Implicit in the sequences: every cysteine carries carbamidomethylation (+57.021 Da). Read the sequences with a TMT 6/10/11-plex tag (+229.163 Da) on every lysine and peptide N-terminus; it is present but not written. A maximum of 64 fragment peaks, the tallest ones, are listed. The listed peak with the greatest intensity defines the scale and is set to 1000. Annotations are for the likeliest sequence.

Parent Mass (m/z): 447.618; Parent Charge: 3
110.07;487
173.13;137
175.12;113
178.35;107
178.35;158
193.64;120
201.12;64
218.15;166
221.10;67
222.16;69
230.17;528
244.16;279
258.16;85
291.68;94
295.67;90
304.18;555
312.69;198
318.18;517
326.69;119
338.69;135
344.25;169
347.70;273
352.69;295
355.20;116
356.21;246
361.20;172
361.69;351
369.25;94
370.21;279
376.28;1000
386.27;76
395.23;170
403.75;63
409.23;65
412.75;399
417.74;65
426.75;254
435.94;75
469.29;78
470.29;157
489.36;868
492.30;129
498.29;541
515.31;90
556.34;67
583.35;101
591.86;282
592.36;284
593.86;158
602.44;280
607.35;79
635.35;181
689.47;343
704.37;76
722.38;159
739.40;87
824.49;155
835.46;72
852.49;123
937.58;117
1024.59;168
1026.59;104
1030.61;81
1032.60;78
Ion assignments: 376.28 (y1 +K), 489.36 (y2 +I), 602.44 (y3 +L), 689.47 (y4 +S), 386.27 (b1 +R), 193.64 (b1++), 515.31 (b2 +E), 258.16 (b2++), 326.69 (b3++ +H), 739.40 (b4 +S), 370.21 (b4++), 852.49 (b5 +L), 426.75 (b5++), 469.29 (y6-H2O++), 498.29 (b2-NH3), 635.35 (b3-NH3), 318.18 (b3-NH3++), 722.38 (b4-NH3), 361.20 (b4-H2O++), 361.69 (b4-NH3++), 835.46 (b5-NH3), 417.74 (b5-H2O++), 824.49 (a5), 173.13 (int(SL-CO)), 201.12 (int(SL)), 110.07 (immonium H), 230.17 (whole tag)
Rank 1: REHSLIK, probability 0.80 / none of these, probability 0.20
Measured neutral mass: 1339.832 Da

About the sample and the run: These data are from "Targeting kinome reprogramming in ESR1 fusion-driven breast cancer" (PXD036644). Organisms in this study: Homo sapiens and Mus musculus. Sample conditions: material: patient-derived xenograft tumor; clinical group: ER-positive breast cancer; fraction: 04. Enzyme used for proteolysis: trypsin. MS/MS on LTQ Orbitrap, fragmentation by HCD.